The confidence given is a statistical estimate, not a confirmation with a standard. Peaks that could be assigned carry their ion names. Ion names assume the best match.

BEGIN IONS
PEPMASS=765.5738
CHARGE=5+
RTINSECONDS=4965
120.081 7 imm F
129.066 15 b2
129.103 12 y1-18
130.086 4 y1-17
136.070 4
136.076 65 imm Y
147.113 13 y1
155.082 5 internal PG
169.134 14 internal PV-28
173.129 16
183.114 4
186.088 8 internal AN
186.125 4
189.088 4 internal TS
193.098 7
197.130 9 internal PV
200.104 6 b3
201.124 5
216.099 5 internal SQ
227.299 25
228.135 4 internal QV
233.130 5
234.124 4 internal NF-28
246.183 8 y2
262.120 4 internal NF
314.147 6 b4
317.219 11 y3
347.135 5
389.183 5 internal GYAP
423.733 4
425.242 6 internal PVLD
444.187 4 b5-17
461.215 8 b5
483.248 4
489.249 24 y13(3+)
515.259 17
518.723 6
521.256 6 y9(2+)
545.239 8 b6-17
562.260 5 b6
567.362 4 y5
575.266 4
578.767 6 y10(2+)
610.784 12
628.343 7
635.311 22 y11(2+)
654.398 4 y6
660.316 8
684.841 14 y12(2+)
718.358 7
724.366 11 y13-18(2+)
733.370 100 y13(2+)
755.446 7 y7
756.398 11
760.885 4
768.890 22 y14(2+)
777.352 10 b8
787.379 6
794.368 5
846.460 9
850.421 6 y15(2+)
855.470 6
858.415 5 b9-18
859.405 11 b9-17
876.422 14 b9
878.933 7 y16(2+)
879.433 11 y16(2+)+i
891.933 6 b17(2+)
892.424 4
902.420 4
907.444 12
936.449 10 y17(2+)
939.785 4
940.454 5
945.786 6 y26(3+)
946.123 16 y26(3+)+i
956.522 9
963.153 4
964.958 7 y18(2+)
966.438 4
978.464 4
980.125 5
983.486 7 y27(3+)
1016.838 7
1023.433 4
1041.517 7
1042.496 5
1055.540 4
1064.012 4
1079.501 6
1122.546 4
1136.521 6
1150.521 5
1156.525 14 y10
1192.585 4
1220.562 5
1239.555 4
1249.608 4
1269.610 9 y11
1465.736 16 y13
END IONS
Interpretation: GAANFTSQVIIM(+15.99)NHPGQIGN(+0.98)GYAPVLDC(+45.99)HTSHIAVK (low) or GAANFTSQVIIMNHP(+15.99)GQIGN(+0.98)GYAPVLDC(+45.99)HTSHIAVK (very low) or GAANFTSQVIIMNH(+15.99)PGQIGN(+0.98)GYAPVLDC(+45.99)HTSHIAVK (very low)
Measured neutral mass: 3822.833 Da

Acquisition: Sample: Arabidopsis thaliana. Conditions of this sample: strain: Col-0; material: seedlings, 7-day-old; extract: streptavidin pull-down of biotinylated proteins, on-bead trypsin digest. The proteins were cleaved with trypsin. Acquired on Orbitrap Exploris 480 with HCD.